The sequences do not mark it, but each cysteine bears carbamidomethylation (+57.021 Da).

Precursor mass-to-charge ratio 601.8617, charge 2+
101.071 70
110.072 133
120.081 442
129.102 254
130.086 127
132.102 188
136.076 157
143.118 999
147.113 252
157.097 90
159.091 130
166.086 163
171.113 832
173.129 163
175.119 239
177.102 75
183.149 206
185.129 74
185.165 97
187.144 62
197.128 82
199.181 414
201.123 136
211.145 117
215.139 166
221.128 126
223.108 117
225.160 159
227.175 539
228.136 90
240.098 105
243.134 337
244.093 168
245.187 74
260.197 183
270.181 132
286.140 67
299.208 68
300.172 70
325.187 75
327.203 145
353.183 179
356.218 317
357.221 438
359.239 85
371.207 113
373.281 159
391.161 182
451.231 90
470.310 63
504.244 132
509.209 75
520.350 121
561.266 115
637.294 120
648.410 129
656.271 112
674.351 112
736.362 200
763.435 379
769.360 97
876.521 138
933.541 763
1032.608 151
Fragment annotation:
ion	m/z
y1+ +K	147.113
y2+ +L	260.197
y3+ +L	373.281
y4+ +F	520.350
y5+ +Q	648.410
y6+ +D	763.435
y7+ +I	876.521
y8+ +G	933.541
y9+ +V	1032.608
b2+ +GL	171.113
b3+ +V	270.181
b4+ +G	327.203
y1-H2O+	129.102
y1-NH3+	130.086
a2+	143.118
a4+	299.208
int. GID	286.140
int. DQF	391.161
int. IDQF	504.244
imm(Q)	101.071
imm(F)	120.081
Candidate: GLVGIDQFLLK
Estimated confidence: very high, 99%
Elemental formula: C57H95N13O15
Error: +1.5 ppm
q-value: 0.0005
From protein: Elongation factor 2 (EFT1, P32324)
Precursor neutral mass: 1201.709 Da
Termini: one end was not made by the enzyme
Order not fixed by the main ion series: G1-L2

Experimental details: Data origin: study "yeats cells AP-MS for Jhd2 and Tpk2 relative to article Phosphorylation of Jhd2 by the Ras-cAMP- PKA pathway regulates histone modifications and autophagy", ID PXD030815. The sample is from Saccharomyces cerevisiae. Conditions of this sample: material: affinity-purified protein complexes from cell lysate; medium: YPD rich medium; time: grown to OD600 1.0; extract: anti-FLAG or IgG bead affinity purification, on-bead trypsin digest. Protease used: trypsin. Acquisition details: instrument Q Exactive HF, fragmentation HCD.